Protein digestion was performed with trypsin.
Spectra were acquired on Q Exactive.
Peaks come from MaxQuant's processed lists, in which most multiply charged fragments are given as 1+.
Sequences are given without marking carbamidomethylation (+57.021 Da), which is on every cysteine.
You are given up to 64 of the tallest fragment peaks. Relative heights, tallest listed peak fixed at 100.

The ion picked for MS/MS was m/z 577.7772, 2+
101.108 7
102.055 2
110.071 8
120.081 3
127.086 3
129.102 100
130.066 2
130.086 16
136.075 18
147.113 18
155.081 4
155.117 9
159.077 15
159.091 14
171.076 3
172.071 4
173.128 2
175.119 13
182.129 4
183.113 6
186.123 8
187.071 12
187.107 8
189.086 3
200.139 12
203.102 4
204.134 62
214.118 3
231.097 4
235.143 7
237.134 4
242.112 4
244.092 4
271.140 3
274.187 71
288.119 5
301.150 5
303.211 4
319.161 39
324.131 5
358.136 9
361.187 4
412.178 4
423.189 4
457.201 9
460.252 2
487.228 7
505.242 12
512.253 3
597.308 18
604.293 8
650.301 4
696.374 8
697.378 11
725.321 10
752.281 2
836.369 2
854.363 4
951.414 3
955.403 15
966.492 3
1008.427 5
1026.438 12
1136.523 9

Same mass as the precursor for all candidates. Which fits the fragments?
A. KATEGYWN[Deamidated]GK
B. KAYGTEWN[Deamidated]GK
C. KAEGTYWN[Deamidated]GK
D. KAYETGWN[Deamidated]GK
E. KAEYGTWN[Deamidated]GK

KATEGYWN[Deamidated]GK (A). The b and y ions that match come to 12 for A, 10 for B, 10 for C, 10 for D and 10 for E.

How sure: confident
Interpreted peaks: 101.108 is a(1) | 102.055 is imm. E | 129.102 is y(1)-H2O | 130.086 is y(1)-NH3 | 136.075 is imm. Y | 147.113 is y(1) | 159.091 is imm. W | 182.129 is b(2)-H2O | 183.113 is b(2)-NH3 | 186.123 is y(2)-H2O | 187.107 is y(2)-NH3 | 200.139 is b(2) | 204.134 is y(2) | 288.119 is internal TEG | 301.150 is y(3)-H2O | 319.161 is y(3) | 487.228 is y(4)-H2O | 505.242 is y(4) | 650.301 is b(6) | 725.321 is y(6) | 836.369 is y(7)-H2O | 854.363 is y(7) | 951.414 is b(8) | 955.403 is y(8) | 1008.427 is b(9) | 1026.438 is y(9)